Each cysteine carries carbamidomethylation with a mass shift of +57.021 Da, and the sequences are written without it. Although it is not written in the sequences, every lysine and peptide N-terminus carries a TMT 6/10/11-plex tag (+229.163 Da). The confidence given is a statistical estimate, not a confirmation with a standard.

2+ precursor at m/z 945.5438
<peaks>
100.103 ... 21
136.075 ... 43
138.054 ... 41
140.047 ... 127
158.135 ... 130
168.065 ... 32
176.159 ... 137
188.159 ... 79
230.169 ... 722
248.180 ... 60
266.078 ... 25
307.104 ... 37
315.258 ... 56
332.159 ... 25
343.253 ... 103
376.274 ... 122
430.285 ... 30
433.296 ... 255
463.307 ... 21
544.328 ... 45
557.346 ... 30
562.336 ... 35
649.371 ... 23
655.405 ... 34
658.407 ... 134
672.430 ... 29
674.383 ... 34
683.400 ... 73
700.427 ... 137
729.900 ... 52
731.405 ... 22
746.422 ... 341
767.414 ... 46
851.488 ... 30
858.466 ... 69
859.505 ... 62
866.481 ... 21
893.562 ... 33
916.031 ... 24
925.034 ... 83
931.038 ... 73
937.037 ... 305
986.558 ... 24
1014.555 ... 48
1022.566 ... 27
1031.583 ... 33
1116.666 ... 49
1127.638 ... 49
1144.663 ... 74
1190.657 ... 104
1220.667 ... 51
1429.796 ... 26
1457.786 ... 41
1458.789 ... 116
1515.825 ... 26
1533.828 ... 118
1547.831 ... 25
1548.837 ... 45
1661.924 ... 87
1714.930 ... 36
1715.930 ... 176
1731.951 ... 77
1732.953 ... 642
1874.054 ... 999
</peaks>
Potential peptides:
1. LSNRPAYLPSEGK (prob. 0.99)
Molecular formula: C79[13C]8H142N20[15N]2O24 | Calculated mass: 1889.0776 Da | Intensity explained: 44% | Bonds covered: 11 of 12 | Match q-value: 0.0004 | Neutral mass: 1889.073 Da | Residues whose order the peaks leave open: P5-A6
Assignments: Imm-Y at 136.075; tag ion at 230.169; a1 at 315.258; internal PAY at 332.159; b1 at 343.253; y1 at 376.274; b2 at 430.285; y2 at 433.296; b3 at 544.328; y3 at 562.336; y4 at 649.371; a4 at 672.430; b4-NH3 at 683.400; b4 at 700.427; y5 at 746.422; b6-NH3 at 851.488; y6 at 859.505; p-NH3(2+) at 937.037; b7-NH3 at 1014.555; y7 at 1022.566; b7 at 1031.583; a8 at 1116.666; b8-NH3 at 1127.638; b8 at 1144.663; y9 at 1190.657; a11 at 1429.796; b11 at 1457.786; y12 at 1547.831; y12 13C at 1548.837

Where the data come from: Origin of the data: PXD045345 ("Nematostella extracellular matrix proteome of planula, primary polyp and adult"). Sample organism: Nematostella vectensis. Conditions of this sample: material: decellularized mesoglea (extracellular matrix). Enzyme: trypsin. The mass spectrometer used for acquisition was Q Exactive.